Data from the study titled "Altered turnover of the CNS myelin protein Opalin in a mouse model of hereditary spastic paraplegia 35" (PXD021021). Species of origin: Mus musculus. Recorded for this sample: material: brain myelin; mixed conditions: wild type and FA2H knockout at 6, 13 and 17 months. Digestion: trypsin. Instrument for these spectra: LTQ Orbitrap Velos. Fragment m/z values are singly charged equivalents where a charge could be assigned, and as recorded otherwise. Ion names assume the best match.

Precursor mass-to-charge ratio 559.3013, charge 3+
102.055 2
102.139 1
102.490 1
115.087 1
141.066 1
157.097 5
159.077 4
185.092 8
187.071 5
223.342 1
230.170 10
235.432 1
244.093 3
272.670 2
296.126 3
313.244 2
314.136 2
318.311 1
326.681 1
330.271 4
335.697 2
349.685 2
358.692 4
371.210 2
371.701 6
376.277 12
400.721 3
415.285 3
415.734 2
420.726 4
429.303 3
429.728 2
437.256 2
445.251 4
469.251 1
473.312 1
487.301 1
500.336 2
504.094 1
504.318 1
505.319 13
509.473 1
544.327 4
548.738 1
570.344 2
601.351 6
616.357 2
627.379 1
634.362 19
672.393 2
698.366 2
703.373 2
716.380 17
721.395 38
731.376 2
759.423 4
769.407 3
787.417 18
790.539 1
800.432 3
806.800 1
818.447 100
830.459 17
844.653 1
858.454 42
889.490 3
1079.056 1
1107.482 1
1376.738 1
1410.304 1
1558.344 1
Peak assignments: 102.055: imm E, 157.097: int(PS-CO), 159.077: int(GE-CO), 185.092: int(PS), 187.071: int(GE), 230.170: cleaved tag, 244.093: int(GEG), 272.670: b3++, 296.126: int(PSE-H2O), 314.136: int(PSE), 330.271: a1, 349.685: b5-H2O++, 358.692: b5++, 376.277: y1, 400.721: y5-H2O++, 415.285: b2, 420.726: b7-H2O++, 429.728: b7++, 469.251: b8-H2O++, 505.319: y2, 544.327: b3, 601.351: b4, 616.357: y3-H2O, 634.362: y3, 698.366: b5-H2O, 716.380: b5, 721.395: y4, 759.423: a6, 769.407: b6-H2O, 787.417: b6, 800.432: y5-H2O, 818.447: y5, 830.459: a7, 858.454: b7, 889.490: y6
Top hit: K(tmt)GEGDAAPSEEK(tmt) (0.85); else (tmt)-KGEGDAAPSEEK(tmt) (0.15)
Too few site-determining ions to place the modification firmly.
Intensity explained: 86%
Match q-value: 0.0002
Species: Mus musculus
Precursor neutral mass: 1674.882 Da